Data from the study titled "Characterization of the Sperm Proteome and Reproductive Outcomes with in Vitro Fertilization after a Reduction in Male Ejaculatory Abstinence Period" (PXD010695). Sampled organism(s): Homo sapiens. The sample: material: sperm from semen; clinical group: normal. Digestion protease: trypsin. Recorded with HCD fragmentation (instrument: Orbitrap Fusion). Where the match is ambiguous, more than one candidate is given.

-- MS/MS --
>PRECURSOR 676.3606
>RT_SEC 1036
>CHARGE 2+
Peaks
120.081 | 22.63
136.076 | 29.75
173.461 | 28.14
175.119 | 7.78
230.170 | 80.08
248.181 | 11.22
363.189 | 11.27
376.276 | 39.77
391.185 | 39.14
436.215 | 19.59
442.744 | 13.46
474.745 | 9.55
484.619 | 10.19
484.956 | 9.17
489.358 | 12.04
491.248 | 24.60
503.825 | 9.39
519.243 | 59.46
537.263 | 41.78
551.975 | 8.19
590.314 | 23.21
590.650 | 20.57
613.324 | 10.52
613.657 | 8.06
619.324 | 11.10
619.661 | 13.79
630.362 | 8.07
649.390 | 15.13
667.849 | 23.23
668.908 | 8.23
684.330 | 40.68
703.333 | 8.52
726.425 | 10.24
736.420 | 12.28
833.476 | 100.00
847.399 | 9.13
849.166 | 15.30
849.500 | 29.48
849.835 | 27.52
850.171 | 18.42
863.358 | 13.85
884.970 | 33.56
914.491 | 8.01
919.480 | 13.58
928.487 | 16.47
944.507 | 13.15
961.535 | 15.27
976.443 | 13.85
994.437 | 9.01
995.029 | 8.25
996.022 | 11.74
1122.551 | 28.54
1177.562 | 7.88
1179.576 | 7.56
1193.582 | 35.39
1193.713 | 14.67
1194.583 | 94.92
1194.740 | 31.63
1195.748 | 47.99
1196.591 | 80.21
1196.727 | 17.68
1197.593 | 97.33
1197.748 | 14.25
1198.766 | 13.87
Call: (+229.16)-C(+57.02)Q(+0.98)PSC(+57.02)LK(+229.16) (99%)
Modifications: a TMT 6/10/11-plex tag on the N-terminus, carbamidomethylation on C1, deamidation on Q2, carbamidomethylation on C5 and a TMT 6/10/11-plex tag on K7
Chemical formula: C51[13C]8H100N12[15N]2O17S2
Theoretical neutral mass: 1350.7041 Da
Error: +1.9 ppm
Explained intensity: 27%
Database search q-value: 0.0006
Protein match: Late cornified envelope-like proline-rich protein 1 (LELP1, Q5T871)
Protein positions: 31-37
Precursor neutral mass: 1350.707 Da
Residues the ladder does not order: C1-Q2
Fragment assignments: y1 = 376.276, y2 = 489.358, y3 = 649.390, y4 = 736.420, y5 = 833.476, b2 = 519.243, b4 = 703.333, b5 = 863.358, b6 = 976.443, y6-H2O = 944.507, a2 = 491.248, prec-NH3^2+ = 667.849, whole tag = 230.170